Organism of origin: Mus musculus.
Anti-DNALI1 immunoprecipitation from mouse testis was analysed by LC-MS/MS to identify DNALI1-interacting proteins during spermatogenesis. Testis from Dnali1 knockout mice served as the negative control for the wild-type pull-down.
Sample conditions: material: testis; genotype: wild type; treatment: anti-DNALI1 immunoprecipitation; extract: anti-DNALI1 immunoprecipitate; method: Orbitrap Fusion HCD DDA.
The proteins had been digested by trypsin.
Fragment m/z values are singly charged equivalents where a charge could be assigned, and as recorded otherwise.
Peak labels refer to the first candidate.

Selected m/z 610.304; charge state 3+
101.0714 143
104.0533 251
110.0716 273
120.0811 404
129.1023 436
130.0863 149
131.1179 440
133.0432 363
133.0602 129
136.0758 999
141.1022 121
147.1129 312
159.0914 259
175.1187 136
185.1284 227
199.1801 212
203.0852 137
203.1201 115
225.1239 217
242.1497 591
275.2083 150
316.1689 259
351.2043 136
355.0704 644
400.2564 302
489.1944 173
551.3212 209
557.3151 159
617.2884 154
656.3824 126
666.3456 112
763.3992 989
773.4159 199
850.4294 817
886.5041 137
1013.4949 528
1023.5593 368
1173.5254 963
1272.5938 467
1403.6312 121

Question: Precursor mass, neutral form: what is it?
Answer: 1827.890 Da, calculated as (m/z − 1.00728) × 3.

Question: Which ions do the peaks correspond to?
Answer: 147.1129 [y1 +K], 275.2083 [y2 +K], 551.3212 [y4 +FE], 666.3456 [y5 +D], 763.3992 [y6 +P], 850.4294 [y7 +S], 1013.4949 [y8 +Y], 1173.5254 [y9 +C[Carbamidomethyl]], 1272.5938 [y10 +V], 1403.6312 [y11 +M], 242.1497 [b2 +IQ], 557.3151 [b5 +LAM], 656.3824 [b6 +V], 129.1023 [y1-18], 130.0863 [y1-17], 225.1239 [b2-17], 185.1284 [int LA], 203.0852 [int AM], 316.1689 [int LAM], 101.0714 [immonium Q], 104.0533 [immonium M], 120.0811 [immonium F], 133.0432 [immonium C(cam)], 136.0758 [immonium Y]

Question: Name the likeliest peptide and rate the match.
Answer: IQLAMVC[Carbamidomethyl]YSPDFEKK
Posterior probability: 0.99